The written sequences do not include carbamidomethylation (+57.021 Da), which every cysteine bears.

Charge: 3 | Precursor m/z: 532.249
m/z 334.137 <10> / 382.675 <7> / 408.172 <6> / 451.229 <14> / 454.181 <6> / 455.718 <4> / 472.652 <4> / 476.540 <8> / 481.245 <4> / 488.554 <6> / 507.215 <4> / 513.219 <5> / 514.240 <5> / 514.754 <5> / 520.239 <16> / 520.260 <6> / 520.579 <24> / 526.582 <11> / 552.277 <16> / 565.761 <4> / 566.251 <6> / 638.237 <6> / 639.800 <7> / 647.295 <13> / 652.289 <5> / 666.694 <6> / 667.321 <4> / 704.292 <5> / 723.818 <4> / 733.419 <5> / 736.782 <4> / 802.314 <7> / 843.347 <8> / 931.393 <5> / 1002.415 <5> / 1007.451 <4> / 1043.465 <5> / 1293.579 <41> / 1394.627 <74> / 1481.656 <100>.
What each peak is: 451.229 = y3, 455.718 = b8-H2O++, 526.582 = precursor-NH3+++, 552.277 = y4, 565.761 = y9++, 647.295 = y10++, 1002.415 = y8, 1043.465 = b9, 1293.579 = y10, 1394.627 = y11, 1481.656 = y12
Potential peptides: {"LSTYKGDYDTFER": "almost certain"}
Modifications: none | Monoisotopic mass: 1593.7311 Da | Intensity explained: 61% | Backbone bonds with an ion: 7 of 12 | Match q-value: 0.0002 | Precursor neutral mass: 1593.725 Da

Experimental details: Sample from Nicotiana benthamiana. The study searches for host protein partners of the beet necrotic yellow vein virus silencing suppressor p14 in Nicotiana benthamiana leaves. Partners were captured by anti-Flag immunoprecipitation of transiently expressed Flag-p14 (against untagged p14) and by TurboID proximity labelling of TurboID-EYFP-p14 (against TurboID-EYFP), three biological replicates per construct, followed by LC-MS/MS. The digestion used trypsin.